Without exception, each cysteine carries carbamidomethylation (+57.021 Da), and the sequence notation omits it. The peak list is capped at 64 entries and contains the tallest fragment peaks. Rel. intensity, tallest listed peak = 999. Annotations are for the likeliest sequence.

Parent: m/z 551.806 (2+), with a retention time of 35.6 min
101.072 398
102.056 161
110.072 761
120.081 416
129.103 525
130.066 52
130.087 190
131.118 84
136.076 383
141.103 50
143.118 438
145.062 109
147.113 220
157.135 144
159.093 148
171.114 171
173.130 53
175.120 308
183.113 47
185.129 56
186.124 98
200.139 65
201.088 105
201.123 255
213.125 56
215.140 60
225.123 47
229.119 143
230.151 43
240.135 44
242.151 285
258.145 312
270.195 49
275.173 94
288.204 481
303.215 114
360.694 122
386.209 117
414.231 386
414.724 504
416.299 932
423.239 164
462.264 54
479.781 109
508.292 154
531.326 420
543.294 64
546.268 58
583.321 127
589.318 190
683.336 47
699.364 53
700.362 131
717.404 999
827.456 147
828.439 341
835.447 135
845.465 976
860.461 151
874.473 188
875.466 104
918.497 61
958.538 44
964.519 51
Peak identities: 717.40 [y5], 845.47 [y6], 416.30 [y3], 129.10 [y1-H2O], 414.72 [y6-NH3^2], 143.12 [internal GI-CO], 531.33 [y4], 101.07 [immonium Q], 414.23 [y6-H2O^2], 828.44 [y6-NH3], 258.15 [b3], 242.15 [internal IQ], 201.12 [internal DL-CO], 147.11 [y1], 130.09 [y1-NH3], 171.11 [internal GI], 423.24 [y6^2], 508.29 [y8^2], 159.09 [immonium W], 827.46 [y6-H2O], 229.12 [internal DL], 386.21 [b4], 303.22 [y2], 145.06 [b2], 479.78 [y7^2], 543.29 [precursor-NH3^2], 270.20 [internal LR], 958.54 [y7], 240.14 [b3-H2O], 230.15 [a3]
Candidates:
- SGIQWDLRK: very strong, 99%
Mods: none
Elemental formula: C49H79N15O14
Calculated mass: 1101.5931 Da
Matched intensity: 64%
Bond coverage: 8 of 8
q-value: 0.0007
Source protein: NADH dehydrogenase [ubiquinone] iron-sulfur protein 2, mitochondrial (NDUFS2, O75306)
Species: Homo sapiens
Peptide ends: one end was not made by the enzyme
Order taken from the database: none

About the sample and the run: The sample is from Homo sapiens. Label-free global proteomics of surgically resected meningioma tissue and non-tumor controls (dura and arachnoid mater) from individual patients, analysed by WHO grade and radiological parameters to find prognostic markers. This deposit contains a single run from a meningioma tissue sample. Recorded for this sample: material: brain tumor tissue; clinical group: meningioma. The proteins were cleaved with trypsin. Instrument: Q Exactive; fragmentation: HCD.